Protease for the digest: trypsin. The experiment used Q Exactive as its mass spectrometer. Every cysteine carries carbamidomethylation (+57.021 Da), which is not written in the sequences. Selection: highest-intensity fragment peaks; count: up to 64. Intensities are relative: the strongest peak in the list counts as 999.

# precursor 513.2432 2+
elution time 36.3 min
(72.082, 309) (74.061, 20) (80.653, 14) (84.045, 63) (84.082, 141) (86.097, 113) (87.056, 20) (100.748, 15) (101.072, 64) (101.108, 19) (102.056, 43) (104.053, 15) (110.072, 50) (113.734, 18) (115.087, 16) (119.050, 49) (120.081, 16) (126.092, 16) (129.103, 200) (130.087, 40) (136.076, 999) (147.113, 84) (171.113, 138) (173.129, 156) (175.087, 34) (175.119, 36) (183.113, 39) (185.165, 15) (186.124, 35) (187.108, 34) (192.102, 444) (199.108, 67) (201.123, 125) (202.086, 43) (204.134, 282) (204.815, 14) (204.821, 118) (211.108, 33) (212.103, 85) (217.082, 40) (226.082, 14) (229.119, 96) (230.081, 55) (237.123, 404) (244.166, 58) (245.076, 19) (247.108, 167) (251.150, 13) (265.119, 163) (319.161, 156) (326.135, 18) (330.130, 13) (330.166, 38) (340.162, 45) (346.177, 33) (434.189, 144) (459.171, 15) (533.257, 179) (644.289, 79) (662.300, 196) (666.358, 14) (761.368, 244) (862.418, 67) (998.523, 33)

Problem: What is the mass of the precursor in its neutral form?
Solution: 1024.472 Da, obtained as 2 × (m/z − 1.00728).

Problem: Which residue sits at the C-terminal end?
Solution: K (lysine).

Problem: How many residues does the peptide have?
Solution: 9 amino acid residues.

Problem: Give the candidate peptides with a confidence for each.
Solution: YTVEVDDGK (99%)

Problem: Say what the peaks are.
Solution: 72.082 [Imm-V], 74.061 [Imm-T], 84.045 [Imm-E-H2O], 84.082 [Imm-K-NH3], 101.108 [Imm-K], 102.056 [Imm-E], 129.103 [y1-H2O], 130.087 [y1-NH3], 136.076 [Imm-Y], 147.113 [y1], 173.129 [int(TV-CO)], 183.113 [int(TV-H2O)], 186.124 [y2-H2O], 187.108 [y2-NH3], 201.123 [int(TV)], 204.134 [y2], 211.108 [int(VE-H2O)], 229.119 [int(VE)], 237.123 [a2], 247.108 [b2-H2O], 265.119 [b2], 319.161 [y3], 330.130 [int(VDD)], 330.166 [int(TVE)], 346.177 [b3-H2O], 434.189 [y4], 459.171 [int(EVDD)], 533.257 [y5], 644.289 [y6-H2O], 662.300 [y6], 761.368 [y7], 862.418 [y8]

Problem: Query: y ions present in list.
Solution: y1, y2, y3, y4, y5, y6, y7 and y8.

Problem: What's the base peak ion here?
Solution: The peak at m/z 136.076 comes from Imm-Y, that is, the immonium ion of tyrosine.

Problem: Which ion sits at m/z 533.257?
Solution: The m/z 533.257 peak is y5, meaning the last 5 residues (VDDGK), charge 1+.

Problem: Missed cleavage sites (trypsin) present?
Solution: Count: 0.